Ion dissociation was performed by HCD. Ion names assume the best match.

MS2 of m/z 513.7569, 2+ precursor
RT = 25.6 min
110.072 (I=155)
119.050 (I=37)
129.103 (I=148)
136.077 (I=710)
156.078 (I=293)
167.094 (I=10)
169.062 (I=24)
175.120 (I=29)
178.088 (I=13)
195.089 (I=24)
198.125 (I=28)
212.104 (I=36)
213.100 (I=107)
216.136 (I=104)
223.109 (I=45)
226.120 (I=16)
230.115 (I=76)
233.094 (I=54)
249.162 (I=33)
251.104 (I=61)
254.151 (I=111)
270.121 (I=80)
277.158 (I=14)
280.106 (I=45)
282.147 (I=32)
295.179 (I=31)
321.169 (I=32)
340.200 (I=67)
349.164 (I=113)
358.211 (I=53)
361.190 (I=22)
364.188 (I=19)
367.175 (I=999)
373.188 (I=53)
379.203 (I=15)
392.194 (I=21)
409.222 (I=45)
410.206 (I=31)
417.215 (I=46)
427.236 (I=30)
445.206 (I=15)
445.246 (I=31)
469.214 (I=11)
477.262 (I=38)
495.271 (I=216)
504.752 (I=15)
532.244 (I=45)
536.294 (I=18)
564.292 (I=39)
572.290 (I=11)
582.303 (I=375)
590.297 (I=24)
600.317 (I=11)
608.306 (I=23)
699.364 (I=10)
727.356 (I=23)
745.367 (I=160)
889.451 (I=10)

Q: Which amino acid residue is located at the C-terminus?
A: H = histidine.

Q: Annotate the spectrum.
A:
156.078  y1
213.100  y2
270.121  y3
367.175  y4
495.271  y5
582.303  y6
745.367  y7
373.188  y7++
169.062  b2
282.147  b3
445.206  b4
532.244  b5
379.203  b7++
195.089  y2-H2O
349.164  y4-H2O
564.292  y6-H2O
727.356  y7-H2O
254.151  a3
417.215  a4
504.752  parent-H2O++
198.125  int(SK-H2O)
212.104  int(PGG)
216.136  int(SK)
223.109  int(YS-CO)
233.094  int(YS-H2O)
249.162  int(IY-CO)
251.104  int(YS)
277.158  int(IY)
340.200  int(KPGG)
364.188  int(IYS)
110.072  H immonium
136.077  Y immonium

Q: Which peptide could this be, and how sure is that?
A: [-17.0265]-QGIYSKPGGH (99%)

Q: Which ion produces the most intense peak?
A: You are looking at y4 at m/z 367.175, which corresponds to the last 4 residues (PGGH), charge 1+.